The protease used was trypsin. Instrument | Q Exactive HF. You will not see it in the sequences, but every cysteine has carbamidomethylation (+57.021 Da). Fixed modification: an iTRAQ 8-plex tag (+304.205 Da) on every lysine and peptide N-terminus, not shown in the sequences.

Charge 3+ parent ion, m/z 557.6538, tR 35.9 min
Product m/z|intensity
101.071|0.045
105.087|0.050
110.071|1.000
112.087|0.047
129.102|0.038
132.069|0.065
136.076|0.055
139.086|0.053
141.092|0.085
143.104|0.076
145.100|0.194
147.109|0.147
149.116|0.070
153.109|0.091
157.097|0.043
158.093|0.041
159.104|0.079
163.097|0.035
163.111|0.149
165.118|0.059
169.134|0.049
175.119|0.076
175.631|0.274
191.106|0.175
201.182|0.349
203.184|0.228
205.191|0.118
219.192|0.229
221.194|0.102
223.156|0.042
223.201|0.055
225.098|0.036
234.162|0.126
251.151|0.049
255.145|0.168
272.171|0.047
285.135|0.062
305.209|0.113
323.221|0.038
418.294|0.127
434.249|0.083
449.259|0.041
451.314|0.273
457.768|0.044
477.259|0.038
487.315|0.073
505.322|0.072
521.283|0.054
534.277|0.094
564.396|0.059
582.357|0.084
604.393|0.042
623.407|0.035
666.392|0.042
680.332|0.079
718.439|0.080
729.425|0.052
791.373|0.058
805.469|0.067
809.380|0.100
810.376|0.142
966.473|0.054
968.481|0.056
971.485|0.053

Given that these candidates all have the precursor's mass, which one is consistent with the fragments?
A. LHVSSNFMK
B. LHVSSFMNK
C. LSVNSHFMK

C, which is LSVNSHFMK.

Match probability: 0.99
Explained peaks: 110.071 (imm(H)); 451.314 (y1+); 418.294 (b1+); 305.209 (whole tag); 534.277 (y6++); 582.357 (y2+); 718.439 (b4+); 487.315 (b2-H2O+); 505.322 (b2+); 805.469 (b5+); 729.425 (y3+); 604.393 (b3+); 477.259 (y5++)